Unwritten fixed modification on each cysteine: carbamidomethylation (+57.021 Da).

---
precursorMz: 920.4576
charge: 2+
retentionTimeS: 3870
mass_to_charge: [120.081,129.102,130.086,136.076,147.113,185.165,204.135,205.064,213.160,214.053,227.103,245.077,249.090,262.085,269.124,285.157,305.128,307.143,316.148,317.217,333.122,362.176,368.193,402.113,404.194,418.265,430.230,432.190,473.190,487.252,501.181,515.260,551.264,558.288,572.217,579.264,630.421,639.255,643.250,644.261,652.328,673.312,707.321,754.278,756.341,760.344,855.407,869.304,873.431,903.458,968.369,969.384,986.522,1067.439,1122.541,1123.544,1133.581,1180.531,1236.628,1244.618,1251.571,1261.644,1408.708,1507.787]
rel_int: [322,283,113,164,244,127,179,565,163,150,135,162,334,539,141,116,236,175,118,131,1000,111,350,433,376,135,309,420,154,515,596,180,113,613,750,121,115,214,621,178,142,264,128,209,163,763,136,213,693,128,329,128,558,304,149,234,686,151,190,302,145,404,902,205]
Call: M[Oxidation]GGAVFQFIISDAGPEGK 90%
Modified residues: oxidation on M1; Formula: C82H126N20O26S; Mass error: +7.3 ppm; Bonds covered: 15 of 17; Neutral mass: 1838.901 Da; Residues the ladder does not order: M1-G2, P15-E16
Peak annotations: 147.113: y(1)+, 204.135: y(2)+, 430.230: y(4)+, 487.252: y(5)+, 558.288: y(6)+, 673.312: y(7)+, 760.344: y(8)+, 873.431: y(9)+, 986.522: y(10)+, 1133.581: y(11)+, 1261.644: y(12)+, 1408.708: y(13)+, 1507.787: y(14)+, 205.064: b(2)+, 262.085: b(3)+, 333.122: b(4)+, 432.190: b(5)+, 579.264: b(6)+, 707.321: b(7)+, 129.102: y(1)-H2O+, 130.086: y(1)-NH3+, 316.148: y(3)-NH3+, 1244.618: y(12)-NH3+, 269.124: b(4)-CH4SO+, 368.193: b(5)-CH4SO+, 515.260: b(6)-CH4SO+, 305.128: a(4)+, 404.194: a(5)+, 551.264: a(6)+, 227.103: int PE, 285.157: int GGAV, 120.081: imm(F)

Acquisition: Proteolytic enzyme: trypsin. How were the ions fragmented? By HCD.